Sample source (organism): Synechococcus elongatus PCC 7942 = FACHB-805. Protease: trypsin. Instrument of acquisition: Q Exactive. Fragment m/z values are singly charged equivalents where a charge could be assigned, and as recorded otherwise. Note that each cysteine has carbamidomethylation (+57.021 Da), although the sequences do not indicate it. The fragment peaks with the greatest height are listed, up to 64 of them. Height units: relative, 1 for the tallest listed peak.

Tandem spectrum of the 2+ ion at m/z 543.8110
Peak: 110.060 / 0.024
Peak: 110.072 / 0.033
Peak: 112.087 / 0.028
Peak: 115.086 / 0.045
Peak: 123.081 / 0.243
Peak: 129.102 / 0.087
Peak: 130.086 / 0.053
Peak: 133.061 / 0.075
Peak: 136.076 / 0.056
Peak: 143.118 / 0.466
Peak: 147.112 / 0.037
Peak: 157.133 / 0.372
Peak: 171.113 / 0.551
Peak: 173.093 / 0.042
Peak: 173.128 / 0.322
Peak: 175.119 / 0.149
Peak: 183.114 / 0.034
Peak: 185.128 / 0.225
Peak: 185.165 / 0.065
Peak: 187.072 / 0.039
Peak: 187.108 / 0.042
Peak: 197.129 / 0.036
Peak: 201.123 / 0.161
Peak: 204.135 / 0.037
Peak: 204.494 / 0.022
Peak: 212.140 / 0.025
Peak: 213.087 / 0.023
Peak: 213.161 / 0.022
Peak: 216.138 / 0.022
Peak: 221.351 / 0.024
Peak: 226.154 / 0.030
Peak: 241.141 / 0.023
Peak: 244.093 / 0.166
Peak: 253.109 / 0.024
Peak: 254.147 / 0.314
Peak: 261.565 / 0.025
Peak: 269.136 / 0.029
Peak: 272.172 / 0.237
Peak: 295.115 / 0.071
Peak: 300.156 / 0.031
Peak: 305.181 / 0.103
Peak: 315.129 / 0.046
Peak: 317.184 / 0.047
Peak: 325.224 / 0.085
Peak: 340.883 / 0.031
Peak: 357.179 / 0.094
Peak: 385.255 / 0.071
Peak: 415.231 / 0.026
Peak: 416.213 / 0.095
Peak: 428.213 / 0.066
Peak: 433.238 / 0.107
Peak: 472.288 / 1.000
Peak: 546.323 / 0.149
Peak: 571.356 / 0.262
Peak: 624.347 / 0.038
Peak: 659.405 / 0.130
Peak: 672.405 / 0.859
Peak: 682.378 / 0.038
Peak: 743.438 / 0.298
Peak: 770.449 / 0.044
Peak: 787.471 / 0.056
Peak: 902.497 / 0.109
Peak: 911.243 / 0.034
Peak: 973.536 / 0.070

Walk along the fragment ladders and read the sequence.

With m/z 543.8110 and charge 2+, the precursor has a neutral mass of 1085.607 Da.

y ions read from the C-terminal end; the starting point is water plus a proton (19.018):
y1 147.112: +128.094 = K
y2 204.135: +57.023 = G
y3 305.181: +101.046 = T
y4 433.238: +128.057 = Q
y5 546.323: +113.085 = L/I
y6 659.405: +113.082 = L/I
y7 787.471: +128.066 = Q
y8 902.497: +115.026 = D
y9 973.536: +71.039 = A
Spacing between the final y ion and MH+: 113.08 = L/I

Reading from the N-terminal end, the b series starts at a proton (1.007):
b2 185.128: +184.121 = a mass that would fit A + L/I
b3 300.156: +115.028 = D
b4 428.213: +128.057 = Q

The spectrum is assigned to IADQIIQTGK, calculated mass 1085.608 Da. The ladders do not distinguish L from I.

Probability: 99%
Assignments:
129.102 → y1-H2O+
130.086 → y1-NH3+
147.112 → y1+
157.133 → a2+
185.128 → b2+
187.108 → y2-NH3+
204.135 → y2+
300.156 → b3+
305.181 → y3+
315.129 → int(ADQ)
357.179 → int(DQI)
415.231 → y4-H2O+
416.213 → y4-NH3+
428.213 → b4+
433.238 → y4+
546.323 → y5+
659.405 → y6+
770.449 → y7-NH3+
787.471 → y7+
902.497 → y8+
973.536 → y9+